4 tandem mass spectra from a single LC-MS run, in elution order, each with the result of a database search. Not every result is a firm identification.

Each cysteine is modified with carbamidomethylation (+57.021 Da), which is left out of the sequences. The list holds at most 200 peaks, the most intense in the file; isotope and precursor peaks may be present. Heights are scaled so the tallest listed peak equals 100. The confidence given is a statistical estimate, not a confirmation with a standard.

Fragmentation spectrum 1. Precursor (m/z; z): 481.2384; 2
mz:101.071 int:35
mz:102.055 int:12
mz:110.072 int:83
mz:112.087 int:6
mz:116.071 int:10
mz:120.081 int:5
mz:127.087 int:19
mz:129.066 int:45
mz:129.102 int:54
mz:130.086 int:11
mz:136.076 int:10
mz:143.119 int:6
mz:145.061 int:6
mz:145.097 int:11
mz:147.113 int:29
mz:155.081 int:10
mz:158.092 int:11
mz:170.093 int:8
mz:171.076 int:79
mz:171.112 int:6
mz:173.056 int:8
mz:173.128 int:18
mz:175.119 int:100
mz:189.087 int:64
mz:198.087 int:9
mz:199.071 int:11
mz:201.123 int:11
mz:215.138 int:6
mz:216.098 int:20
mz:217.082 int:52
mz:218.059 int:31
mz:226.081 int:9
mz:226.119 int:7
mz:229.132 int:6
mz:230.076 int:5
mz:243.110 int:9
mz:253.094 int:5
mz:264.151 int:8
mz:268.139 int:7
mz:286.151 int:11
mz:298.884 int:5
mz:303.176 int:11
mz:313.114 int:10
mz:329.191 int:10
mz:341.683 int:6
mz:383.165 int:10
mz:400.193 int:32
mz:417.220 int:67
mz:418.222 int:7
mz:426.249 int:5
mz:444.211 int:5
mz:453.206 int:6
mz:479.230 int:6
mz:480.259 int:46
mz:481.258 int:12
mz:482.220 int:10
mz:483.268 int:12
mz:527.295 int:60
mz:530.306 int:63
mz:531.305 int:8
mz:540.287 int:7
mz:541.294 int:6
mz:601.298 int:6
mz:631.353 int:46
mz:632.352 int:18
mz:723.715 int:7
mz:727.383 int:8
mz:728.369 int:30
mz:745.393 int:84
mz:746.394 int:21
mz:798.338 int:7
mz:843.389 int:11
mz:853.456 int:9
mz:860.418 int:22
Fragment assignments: 175.119: y1, 303.176: y2, 417.220: y3, 530.306: y4, 631.353: y5, 745.393: y6, 860.418: y7, 217.082: b2, 158.092: y1-NH3, 286.151: y2-NH3, 400.193: y3-NH3, 727.383: y6-H2O, 728.369: y6-NH3, 843.389: y7-NH3, 199.071: b2-H2O, 313.114: b3-H2O, 189.087: a2, 198.087: internal NT-H2O, 215.138: internal TL, 216.098: internal NT, 230.076: internal DN, 243.110: internal NQ, 444.211: internal DNTL, 101.071: imm Q, 112.087: imm R-NH3, 418.222: y3 13C, 531.305: y4 13C, 632.352: y5 13C, 746.394: y6 13C
Likeliest peptide: TDNTLNQR
Reliability: 99%
Next best: none

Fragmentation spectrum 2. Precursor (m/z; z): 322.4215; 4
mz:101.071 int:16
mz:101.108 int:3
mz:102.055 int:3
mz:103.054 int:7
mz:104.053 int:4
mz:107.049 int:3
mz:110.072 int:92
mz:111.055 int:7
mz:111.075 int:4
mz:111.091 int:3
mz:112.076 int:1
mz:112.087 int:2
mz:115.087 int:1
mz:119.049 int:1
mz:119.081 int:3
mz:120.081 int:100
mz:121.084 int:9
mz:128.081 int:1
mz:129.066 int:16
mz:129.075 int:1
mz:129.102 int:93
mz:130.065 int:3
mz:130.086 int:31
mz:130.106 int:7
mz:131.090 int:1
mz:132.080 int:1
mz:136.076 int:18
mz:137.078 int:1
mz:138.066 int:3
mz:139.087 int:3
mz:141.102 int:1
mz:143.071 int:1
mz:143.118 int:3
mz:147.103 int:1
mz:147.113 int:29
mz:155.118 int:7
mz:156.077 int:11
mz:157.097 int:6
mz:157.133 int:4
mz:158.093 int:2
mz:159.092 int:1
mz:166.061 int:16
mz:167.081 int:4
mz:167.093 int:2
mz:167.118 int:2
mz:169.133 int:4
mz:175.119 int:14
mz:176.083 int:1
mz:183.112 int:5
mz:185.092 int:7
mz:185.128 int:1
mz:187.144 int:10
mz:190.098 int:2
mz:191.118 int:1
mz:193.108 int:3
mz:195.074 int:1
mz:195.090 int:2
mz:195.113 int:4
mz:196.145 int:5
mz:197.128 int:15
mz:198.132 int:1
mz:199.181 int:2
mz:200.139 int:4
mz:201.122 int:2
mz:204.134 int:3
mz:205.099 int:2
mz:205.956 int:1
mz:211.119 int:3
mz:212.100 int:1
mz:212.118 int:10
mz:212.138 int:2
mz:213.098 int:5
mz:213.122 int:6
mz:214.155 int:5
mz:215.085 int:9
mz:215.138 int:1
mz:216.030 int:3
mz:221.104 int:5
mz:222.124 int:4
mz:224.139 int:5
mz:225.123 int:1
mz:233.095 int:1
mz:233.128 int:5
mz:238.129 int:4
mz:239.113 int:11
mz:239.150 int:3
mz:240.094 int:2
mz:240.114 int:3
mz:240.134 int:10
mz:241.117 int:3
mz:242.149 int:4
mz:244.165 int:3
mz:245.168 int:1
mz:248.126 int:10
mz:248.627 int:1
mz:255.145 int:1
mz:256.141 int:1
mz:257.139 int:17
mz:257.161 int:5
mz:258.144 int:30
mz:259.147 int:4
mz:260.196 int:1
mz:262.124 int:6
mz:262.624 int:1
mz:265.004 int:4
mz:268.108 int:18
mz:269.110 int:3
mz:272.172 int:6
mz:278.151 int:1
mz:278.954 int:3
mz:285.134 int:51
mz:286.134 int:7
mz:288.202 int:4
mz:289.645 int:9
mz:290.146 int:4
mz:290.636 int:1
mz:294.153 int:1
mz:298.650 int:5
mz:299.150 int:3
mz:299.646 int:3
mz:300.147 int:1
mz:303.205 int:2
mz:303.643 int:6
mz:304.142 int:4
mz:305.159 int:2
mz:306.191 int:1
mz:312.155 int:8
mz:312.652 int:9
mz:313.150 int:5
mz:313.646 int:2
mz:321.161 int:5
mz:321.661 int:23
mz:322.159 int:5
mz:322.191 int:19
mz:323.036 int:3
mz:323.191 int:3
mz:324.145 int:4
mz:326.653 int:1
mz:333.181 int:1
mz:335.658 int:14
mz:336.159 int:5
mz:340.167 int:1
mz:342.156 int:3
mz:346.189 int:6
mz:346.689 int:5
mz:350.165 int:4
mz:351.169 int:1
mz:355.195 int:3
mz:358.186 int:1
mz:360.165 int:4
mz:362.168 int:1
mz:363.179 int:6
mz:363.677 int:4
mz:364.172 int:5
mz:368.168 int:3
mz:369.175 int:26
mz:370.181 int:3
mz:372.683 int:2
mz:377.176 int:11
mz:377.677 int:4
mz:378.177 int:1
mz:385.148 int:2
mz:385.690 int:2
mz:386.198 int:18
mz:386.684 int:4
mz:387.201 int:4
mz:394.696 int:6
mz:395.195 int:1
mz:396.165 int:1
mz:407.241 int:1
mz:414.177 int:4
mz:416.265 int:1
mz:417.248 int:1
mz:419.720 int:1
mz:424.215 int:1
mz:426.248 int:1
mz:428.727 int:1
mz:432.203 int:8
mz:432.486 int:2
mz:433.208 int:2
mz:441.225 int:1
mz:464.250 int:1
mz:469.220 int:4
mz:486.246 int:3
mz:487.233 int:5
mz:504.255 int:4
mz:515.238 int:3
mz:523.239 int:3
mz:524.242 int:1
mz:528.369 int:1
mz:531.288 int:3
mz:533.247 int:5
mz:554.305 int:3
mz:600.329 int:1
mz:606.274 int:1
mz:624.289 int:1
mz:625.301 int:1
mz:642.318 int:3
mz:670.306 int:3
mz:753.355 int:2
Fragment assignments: 147.113: y1, 285.134: b2, 143.071: b2++, 432.203: b3, 533.247: b4, 670.306: b5, 335.658: b5++, 129.102: y1-H2O, 130.086: y1-NH3, 257.161: y2-H2O, 258.144: y2-NH3, 386.198: y3-NH3, 600.329: y5-NH3, 419.720: y7-NH3++, 515.238: b4-H2O, 326.653: b5-H2O++, 377.176: b6-H2O++, 257.139: a2, 187.144: internal TI-CO, 197.128: internal TI-H2O, 211.119: internal TH-CO, 214.155: internal IQ-CO, 215.138: internal TI, 221.104: internal TH-H2O, 239.113: internal TH, 242.149: internal IQ, 523.239: internal HFTH, 101.071: imm Q, 101.108: imm K, 110.072: imm H, 120.081: imm F, 111.075: imm H 13C, 121.084: imm F 13C, 130.106: y1-H2O 13C, 131.090: y1-NH3 13C, 198.132: internal TI-H2O 13C, 240.114: internal TH 13C, 259.147: y2-NH3 13C, 336.159: b5++ 13C, 377.677: b6-H2O++ 13C, 378.177: b6-H2O++ 13C2, 387.201: y3-NH3 13C, 433.208: b3 13C, 524.242: internal HFTH 13C
Likeliest peptide: FHFTHTIQQK
Reliability: 95%
Next best: none

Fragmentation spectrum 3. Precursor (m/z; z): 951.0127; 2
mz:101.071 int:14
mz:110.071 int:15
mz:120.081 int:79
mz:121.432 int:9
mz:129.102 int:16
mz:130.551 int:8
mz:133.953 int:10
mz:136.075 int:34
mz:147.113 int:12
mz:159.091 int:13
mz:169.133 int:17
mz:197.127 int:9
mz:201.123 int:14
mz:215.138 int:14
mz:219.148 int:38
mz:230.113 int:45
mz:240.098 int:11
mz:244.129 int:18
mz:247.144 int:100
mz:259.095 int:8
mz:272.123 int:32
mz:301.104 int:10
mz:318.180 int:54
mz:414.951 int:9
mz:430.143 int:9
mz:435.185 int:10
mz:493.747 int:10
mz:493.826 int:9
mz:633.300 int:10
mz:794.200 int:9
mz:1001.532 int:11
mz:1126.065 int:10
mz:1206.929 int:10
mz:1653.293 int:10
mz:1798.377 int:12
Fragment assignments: 147.113: y1, 1001.532: y8, 247.144: b2, 318.180: b3, 129.102: y1-H2O, 219.148: a2, 169.133: internal PV-CO, 197.127: internal PV, 201.123: internal SL, 633.300: internal PVSWY, 101.071: imm Q, 120.081: imm F, 136.075: imm Y, 159.091: imm W
Likeliest peptide: VFALPVSWYYSLSQIK
Reliability: 90%
Next best: none

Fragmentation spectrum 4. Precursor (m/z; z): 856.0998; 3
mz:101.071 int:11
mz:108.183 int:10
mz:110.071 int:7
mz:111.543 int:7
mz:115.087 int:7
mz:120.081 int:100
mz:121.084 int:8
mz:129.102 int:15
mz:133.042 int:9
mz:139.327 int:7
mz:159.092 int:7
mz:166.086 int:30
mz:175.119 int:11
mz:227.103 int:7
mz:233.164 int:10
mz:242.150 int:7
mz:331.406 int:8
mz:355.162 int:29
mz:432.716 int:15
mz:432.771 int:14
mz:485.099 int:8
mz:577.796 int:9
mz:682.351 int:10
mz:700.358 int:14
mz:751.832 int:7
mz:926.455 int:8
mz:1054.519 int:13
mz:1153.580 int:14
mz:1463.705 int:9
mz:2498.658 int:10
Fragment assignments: 166.086: y1, 700.358: b7, 926.455: b9, 1054.519: b10, 1153.580: b11, 682.351: b7-H2O, 227.103: internal PE, 242.150: internal LQ, 355.162: internal PEQ, 101.071: imm Q, 120.081: imm F, 133.042: imm C(cam), 121.084: imm F 13C
Likeliest peptide: KVNAEGTPEQVFLQLCTAIDSVF
Reliability: 60%
Next best: none

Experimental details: Species of origin: Mus musculus. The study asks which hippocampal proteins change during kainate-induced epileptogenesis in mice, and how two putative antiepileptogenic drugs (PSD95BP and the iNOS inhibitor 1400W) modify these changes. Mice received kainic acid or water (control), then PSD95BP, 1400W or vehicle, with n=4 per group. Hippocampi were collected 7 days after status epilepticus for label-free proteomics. Sample conditions: strain: C57BL/6J; material: hippocampus; time: 7 days after status epilepticus induction. Enzyme: trypsin. Mass spectrometer: Q Exactive.